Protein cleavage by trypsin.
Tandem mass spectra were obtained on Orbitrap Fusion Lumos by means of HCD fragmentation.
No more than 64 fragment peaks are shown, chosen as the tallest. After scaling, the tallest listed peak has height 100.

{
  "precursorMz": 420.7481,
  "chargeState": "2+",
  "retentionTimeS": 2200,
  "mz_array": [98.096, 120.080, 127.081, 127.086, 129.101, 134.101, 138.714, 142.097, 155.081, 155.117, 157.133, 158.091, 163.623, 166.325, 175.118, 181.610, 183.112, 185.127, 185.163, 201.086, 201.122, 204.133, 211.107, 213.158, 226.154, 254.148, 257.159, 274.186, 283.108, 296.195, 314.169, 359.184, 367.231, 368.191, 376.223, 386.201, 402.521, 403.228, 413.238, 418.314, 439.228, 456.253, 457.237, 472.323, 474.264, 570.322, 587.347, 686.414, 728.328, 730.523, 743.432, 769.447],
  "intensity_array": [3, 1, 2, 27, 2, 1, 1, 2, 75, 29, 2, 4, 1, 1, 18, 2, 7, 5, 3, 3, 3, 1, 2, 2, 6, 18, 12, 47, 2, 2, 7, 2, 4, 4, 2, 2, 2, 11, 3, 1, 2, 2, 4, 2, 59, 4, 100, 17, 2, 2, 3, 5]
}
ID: [+26.0157]-AGVLAEVR (prob. 85%)
Explained intensity: 84% | Bonds covered: 7 of 7 | Neutral mass: 839.482 Da | Residues whose order the peaks leave open: none
Peak labels: a2 (127.086) | b2 (155.081) | int(LA-CO) (157.133) | y1-NH3 (158.091) | y1 (175.118) | int(LA) (185.127) | int(VL-CO) (185.163) | int(AE) (201.086) | int(VL) (213.158) | a3 (226.154) | b3 (254.148) | y2-NH3 (257.159) | y2 (274.186) | int(LAE) (314.169) | b4 (367.231) | y3-NH3 (386.201) | y3 (403.228) | int(VLAE) (413.238) | y4-H2O (456.253) | y4-NH3 (457.237) | y4 (474.264) | y5-NH3 (570.322) | y5 (587.347) | y6 (686.414) | y7 (743.432)